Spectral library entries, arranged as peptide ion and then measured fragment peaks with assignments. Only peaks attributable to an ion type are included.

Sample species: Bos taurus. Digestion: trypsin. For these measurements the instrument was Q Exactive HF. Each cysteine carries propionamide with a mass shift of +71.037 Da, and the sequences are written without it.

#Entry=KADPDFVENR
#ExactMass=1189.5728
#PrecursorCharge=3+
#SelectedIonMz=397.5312
Product m/z  Abund        Annotation
674.315      0.311        b6
664.341      0.114        y5
527.244      0.361        b5
517.272      0.330        y4
418.204      0.752        y3
412.218      0.096        b4
401.179      0.079        y3-NH3
400.190      0.115        y3-H2O
360.156      0.068        PDF internal
315.166      0.266        b3
289.161      0.328        y2
272.135      0.091        y2-NH3
213.086      0.059        DP internal
175.119      0.276        y1
120.081      1.000        F immonium
102.055      0.123        E immonium
88.040       0.112        D immonium
84.081       0.251        K-NH3 immonium
84.045       0.122        E-H2O immonium
Chance of being right: 0.99

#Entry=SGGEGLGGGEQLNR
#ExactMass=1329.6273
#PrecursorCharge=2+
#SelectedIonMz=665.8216
Product m/z  Abund        Annotation
1000.514     0.207        y10
943.487      0.180        y9
830.409      1.000        y8
773.388      0.218        y7
716.364      0.121        y6
659.341      0.080        y5
530.305      0.125        y4
483.220      0.113        b6-H2O
289.162      0.064        y2
244.093      0.100        GGE internal
202.083      0.089        b3
187.071      0.179        GE internal
175.118      0.084        y1
145.060      0.082        b2
102.055      0.085        E immonium
Chance of being right: 0.99